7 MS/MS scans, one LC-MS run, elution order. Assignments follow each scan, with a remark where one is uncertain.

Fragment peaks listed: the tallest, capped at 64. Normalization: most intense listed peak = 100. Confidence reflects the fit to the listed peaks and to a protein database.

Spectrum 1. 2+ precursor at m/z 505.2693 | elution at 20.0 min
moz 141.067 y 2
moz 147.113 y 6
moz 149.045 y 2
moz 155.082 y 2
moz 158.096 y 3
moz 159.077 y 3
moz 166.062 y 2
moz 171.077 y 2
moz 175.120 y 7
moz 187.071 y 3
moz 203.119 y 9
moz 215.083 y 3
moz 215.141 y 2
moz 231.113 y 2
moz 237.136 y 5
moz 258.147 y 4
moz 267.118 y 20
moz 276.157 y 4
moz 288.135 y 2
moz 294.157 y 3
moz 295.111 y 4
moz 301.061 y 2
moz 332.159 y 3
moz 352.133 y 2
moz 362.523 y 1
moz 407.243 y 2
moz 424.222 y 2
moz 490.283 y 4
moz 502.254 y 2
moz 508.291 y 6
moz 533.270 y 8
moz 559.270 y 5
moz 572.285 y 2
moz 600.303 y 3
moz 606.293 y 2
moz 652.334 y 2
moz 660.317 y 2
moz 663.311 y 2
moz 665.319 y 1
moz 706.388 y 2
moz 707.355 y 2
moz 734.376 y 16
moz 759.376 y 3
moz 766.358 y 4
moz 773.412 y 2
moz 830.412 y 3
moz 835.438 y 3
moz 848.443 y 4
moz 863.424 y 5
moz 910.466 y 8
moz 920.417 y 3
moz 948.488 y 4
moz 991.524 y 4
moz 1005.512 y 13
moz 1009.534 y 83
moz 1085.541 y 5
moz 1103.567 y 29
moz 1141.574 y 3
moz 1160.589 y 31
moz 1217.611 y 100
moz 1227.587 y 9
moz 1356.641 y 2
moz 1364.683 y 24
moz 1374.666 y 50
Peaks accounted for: 147.11 [y1] | 276.16 [y2] | 502.25 [y4] | 910.47 [y7] | 294.16 [b2] | 407.24 [b3] | 508.29 [b4] | 863.42 [b7] | 258.15 [y2-H2O] | 490.28 [b4-H2O] | 835.44 [a7] | 1009.53 [prec]
Candidate sequences:
- VH[+57.0215]LTPEEK | very low
- [+57.0215]-VHLTPEEK | very low
Too few site-determining ions to place the modification firmly.
Neutral mass: 1008.524 Da

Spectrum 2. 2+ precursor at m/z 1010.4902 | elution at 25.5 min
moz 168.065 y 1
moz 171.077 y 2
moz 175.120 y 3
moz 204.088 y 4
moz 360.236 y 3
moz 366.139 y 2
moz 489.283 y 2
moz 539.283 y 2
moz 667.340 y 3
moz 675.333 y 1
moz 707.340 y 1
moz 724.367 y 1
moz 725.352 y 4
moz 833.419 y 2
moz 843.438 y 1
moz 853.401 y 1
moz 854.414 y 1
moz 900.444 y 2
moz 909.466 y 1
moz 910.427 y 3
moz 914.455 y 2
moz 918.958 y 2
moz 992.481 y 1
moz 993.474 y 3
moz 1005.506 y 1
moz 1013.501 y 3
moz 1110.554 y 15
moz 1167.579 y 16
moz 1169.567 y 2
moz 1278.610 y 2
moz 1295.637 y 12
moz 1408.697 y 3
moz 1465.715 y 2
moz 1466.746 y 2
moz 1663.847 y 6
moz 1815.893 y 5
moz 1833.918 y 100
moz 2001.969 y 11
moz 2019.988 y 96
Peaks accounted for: 175.12 [y1] | 360.24 [y3] | 489.28 [y4] | 675.33 [y6] | 843.44 [y8] | 900.44 [y9] | 1013.50 [y10] | 1110.55 [y11] | 1167.58 [y12] | 1295.64 [y13] | 1663.85 [y17] | 1833.92 [y19] | 725.35 [b8] | 853.40 [b9] | 910.43 [b10] | 1278.61 [y13-NH3] | 1815.89 [y19-H2O] | 707.34 [b8-H2O] | 2019.99 [prec] | 171.08 [int. P[+15.9949]G] | 539.28 [int. P[+15.9949]GP[+15.9949]VGV]
Candidate sequences:
- GEP[+15.9949]GP[+15.9949]VGVQGPP[+15.9949]GPAGEEGKR | medium
Neutral mass: 2018.966 Da

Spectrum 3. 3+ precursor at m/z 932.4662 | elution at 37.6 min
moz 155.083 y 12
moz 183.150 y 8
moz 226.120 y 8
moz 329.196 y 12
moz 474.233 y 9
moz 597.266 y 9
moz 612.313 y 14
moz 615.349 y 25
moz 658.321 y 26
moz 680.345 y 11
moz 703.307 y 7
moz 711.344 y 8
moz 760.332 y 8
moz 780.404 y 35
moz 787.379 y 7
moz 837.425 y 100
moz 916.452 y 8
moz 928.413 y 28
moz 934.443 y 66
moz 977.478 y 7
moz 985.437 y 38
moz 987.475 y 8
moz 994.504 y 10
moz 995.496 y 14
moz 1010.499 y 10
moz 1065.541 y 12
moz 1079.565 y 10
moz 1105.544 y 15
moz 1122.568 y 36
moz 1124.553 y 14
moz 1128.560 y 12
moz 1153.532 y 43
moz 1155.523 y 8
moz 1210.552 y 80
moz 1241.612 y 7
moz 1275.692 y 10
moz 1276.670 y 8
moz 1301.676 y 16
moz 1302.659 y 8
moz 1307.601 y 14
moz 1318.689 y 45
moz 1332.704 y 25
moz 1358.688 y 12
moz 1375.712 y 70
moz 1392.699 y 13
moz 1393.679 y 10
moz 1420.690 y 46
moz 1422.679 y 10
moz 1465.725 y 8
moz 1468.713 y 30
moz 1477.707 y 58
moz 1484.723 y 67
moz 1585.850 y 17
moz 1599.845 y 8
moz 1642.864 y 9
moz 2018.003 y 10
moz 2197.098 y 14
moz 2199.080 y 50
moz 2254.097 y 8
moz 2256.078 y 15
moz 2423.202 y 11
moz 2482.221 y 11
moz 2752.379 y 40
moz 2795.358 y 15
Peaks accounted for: 329.20 [y3] | 1079.57 [y11] | 1332.70 [y14] | 1585.85 [y17] | 1642.86 [y18] | 703.31 [b7] | 760.33 [b8] | 928.41 [b10] | 985.44 [b11] | 1153.53 [b13] | 1210.55 [b14] | 1307.60 [b15] | 597.27 [b14-NH3^2] | 226.12 [int. GPA]
Candidate sequences:
- SGDRGETGPAGPAGPVGPVGARGPAGP[+15.9949]QGPR | very low
- SGDRGETGPAGPAGPVGPVGARGP[+15.9949]AGPQGPR | very low
- SGDRGETGPAGPAGPVGP[+15.9949]VGARGPAGPQGPR | very low
Too few site-determining ions to place the modification firmly.
Neutral mass: 2794.377 Da

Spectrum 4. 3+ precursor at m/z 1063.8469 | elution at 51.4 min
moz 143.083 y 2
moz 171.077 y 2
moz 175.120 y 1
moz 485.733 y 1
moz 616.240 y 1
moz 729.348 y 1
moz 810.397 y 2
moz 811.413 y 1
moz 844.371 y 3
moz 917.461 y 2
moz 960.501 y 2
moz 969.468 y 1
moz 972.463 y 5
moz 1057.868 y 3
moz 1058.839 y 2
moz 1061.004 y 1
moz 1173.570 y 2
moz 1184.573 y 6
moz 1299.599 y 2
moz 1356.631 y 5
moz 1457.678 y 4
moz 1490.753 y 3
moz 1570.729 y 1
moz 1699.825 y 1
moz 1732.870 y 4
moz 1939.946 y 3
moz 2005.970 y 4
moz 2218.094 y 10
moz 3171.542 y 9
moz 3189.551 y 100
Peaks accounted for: 175.12 [y1] | 1184.57 [y10] | 1299.60 [y11] | 1356.63 [y12] | 1457.68 [y13] | 1570.73 [y14] | 1699.83 [y15] | 1061.00 [y19^2] | 2218.09 [y20] | 1173.57 [y21^2] | 616.24 [b5] | 729.35 [b6] | 844.37 [b7] | 972.46 [b8] | 1490.75 [b13] | 810.40 [b14^2] | 1732.87 [b15] | 917.46 [b16^2] | 2005.97 [b18] | 3189.55 [prec]
Candidate sequences:
- RPSC[+57.0215]DIDKPPPNIELTGN[+0.9840]GYNELTGQFR | fairly high
Formula: C137H213N39O47S; Neutral mass: 3188.519 Da

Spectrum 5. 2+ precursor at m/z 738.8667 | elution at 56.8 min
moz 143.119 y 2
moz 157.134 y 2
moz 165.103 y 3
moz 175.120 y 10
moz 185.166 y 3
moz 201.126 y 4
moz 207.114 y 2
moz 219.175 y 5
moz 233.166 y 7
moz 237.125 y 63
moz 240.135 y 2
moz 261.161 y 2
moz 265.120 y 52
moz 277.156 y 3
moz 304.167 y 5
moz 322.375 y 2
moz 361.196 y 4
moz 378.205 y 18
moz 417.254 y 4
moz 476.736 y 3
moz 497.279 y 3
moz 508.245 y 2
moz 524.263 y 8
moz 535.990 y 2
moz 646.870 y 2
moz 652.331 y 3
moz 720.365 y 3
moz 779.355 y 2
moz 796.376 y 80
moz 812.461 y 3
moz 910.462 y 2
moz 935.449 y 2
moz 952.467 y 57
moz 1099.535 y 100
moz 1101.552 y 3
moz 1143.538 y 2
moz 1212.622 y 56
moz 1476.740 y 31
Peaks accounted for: 175.12 [y1] | 361.20 [y2] | 524.26 [y3] | 652.33 [y4] | 796.38 [y6] | 952.47 [y7] | 476.74 [y7^2] | 1099.54 [y8] | 1212.62 [y9] | 265.12 [b2] | 378.21 [b3] | 779.36 [y6-NH3] | 720.37 [b6-H2O] | 237.13 [a2] | 1476.74 [prec] | 233.17 [int. LF-CO] | 261.16 [int. LF] | 277.16 [int. YL] | 304.17 [int. FK[+27.9949]] | 417.25 [int. LFK[+27.9949]]
Candidate sequences:
- TYLFK[+27.9949]GSQYWR | fairly high
Formula: C71H97N17O18; Neutral mass: 1475.719 Da

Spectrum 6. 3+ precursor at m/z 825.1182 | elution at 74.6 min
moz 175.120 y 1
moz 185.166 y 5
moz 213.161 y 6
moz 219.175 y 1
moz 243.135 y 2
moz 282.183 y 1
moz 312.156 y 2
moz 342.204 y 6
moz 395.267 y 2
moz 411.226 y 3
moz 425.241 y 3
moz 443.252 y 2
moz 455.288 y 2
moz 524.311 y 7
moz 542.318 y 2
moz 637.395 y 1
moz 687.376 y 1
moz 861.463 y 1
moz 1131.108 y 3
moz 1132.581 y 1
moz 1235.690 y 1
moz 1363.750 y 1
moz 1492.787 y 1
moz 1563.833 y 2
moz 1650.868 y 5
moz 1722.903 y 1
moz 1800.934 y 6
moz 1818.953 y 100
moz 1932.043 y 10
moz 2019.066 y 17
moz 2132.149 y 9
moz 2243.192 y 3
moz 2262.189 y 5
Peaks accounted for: 175.12 [y1] | 687.38 [y7] | 1235.69 [y11] | 1363.75 [y12] | 1492.79 [y13] | 1563.83 [y14] | 1650.87 [y15] | 861.46 [y16^2] | 1818.95 [y17] | 1932.04 [y18] | 2019.07 [y19] | 2132.15 [y20] | 1131.11 [y21^2] | 213.16 [b2] | 342.20 [b3] | 455.29 [b4] | 542.32 [b5] | 1800.93 [y17-H2O] | 2243.19 [y21-H2O] | 524.31 [b5-H2O] | 637.40 [b6-H2O] | 185.17 [a2] | 243.14 [int. LE] | 282.18 [int. IPA] | 443.25 [int. LELS]
Candidate sequences:
- VLELSIPASAEQIQH[+57.0215]LAGAIAER | medium
Neutral mass: 2472.333 Da

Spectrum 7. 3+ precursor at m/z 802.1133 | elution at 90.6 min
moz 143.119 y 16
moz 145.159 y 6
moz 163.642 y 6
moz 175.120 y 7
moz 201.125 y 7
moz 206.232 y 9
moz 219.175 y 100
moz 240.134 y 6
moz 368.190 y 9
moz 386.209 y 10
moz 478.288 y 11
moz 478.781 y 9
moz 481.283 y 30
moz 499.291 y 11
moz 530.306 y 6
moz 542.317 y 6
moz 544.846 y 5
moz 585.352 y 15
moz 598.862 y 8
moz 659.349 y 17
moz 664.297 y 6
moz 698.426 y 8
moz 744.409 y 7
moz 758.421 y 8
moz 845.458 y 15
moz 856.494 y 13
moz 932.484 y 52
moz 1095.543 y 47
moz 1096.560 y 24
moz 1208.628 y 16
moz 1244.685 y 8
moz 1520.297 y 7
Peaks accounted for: 175.12 [y1] | 530.31 [y4] | 659.35 [y5] | 758.42 [y6] | 845.46 [y7] | 932.48 [y8] | 1095.54 [y9] | 1208.63 [y10] | 386.21 [b3] | 499.29 [b4] | 856.49 [b7] | 368.19 [b3-H2O] | 481.28 [b4-H2O] | 143.12 [a1] | 698.43 [int. PLFVQL]
Candidate sequences:
- [+57.0215]-LNTIPLFVQLLYSSVENIQR | medium
Neutral mass: 2403.318 Da

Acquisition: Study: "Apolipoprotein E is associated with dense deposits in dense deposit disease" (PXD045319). organism=Homo sapiens. Experimental condition: material: laser-microdissected glomeruli (FFPE kidney biopsy); clinical group: dense deposit disease. The protein sample was treated with trypsin for digestion.